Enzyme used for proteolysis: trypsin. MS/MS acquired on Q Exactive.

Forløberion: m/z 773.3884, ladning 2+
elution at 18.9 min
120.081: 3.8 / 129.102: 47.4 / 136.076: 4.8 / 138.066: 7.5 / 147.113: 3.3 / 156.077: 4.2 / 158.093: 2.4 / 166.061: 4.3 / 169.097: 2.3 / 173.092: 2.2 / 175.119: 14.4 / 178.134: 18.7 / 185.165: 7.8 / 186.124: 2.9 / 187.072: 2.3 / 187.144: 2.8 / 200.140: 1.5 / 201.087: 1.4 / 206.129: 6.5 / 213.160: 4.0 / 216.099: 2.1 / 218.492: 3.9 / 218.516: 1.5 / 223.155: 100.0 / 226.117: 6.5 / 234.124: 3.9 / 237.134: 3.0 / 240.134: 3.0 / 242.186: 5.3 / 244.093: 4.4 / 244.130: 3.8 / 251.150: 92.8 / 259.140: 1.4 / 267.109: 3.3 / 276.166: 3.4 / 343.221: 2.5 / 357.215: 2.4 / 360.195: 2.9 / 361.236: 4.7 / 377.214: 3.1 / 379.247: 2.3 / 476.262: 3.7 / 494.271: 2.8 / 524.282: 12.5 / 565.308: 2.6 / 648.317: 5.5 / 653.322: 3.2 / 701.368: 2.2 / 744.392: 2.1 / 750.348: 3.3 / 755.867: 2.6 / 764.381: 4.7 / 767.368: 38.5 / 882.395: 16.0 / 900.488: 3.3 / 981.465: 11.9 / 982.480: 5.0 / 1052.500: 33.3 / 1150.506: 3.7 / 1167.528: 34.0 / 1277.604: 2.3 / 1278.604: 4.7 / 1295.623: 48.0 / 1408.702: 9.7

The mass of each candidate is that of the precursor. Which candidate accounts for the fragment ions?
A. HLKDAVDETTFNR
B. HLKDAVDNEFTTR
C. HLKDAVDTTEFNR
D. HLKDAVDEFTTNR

Candidate B.

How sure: 99%
Identified fragments: y1 175.12; y2 276.17; y3 377.21; y4 524.28; y5 653.32; y6 767.37; y7 882.40; y8 981.47; y9 1052.50; y10 1167.53; y11 1295.62; y11^2 648.32; y12 1408.70; b2 251.15; b3 379.25; b4 494.27; b5 565.31; y1-17 158.09; y2-17 259.14; y6-17 750.35; y10-17 1150.51; y11-18 1277.60; y11-17 1278.60; b3-18 361.24; b4-18 476.26; a2 223.16; precursor-18^2 764.38; internal-DA 187.07; internal-NE-28 216.10; internal-LK 242.19; internal-NE 244.09; internal-KD 244.13; internal-LKD 357.22; immonium F 120.08